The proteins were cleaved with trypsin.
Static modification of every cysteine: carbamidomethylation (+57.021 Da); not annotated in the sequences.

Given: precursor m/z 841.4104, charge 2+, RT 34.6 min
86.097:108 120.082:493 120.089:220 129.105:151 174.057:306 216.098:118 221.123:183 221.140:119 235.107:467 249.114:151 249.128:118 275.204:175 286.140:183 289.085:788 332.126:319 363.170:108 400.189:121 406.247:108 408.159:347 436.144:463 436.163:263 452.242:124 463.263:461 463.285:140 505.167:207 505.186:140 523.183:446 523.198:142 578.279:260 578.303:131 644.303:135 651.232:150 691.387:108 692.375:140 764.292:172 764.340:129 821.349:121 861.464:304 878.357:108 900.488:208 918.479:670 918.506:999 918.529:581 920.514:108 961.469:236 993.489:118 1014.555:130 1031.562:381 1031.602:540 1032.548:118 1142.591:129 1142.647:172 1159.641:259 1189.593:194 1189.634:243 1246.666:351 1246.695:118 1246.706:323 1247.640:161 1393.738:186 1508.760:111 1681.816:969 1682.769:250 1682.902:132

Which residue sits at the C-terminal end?
K (lysine).

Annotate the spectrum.
275.204 (y2+ +KK), 406.247 (y3+ +M), 463.263 (y4+ +G), 578.303 (y5+ +D), 691.387 (y6+ +L), 918.506 (y9+ +GGL), 1031.602 (y10+ +L), 1159.641 (y11+ +Q), 1246.695 (y12+ +S), 1393.738 (y13+ +F), 1508.760 (y14+ +D), 174.057 (b1+ +[Acetyl]-M), 289.085 (b2+ +D), 523.183 (b4+ +FS), 651.232 (b5+ +Q), 764.340 (b6+ +L), 821.349 (b7+ +G), 878.357 (b8+ +G), 900.488 (y9-H2O+), 1014.555 (y10-NH3+), 1142.647 (y11-NH3+), 505.167 (b4-H2O+), 408.159 (a3+), 1681.816 (precursor+), 216.098 (internal-SQ), 235.107 (internal-FS), 286.140 (internal-LDG), 86.097 (imm. L/I), 120.082 (imm. F)

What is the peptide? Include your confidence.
{"[Acetyl]-MDFSQLGGLLDGMKK": "99%"}

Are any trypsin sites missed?
Uncut after K14; total 1.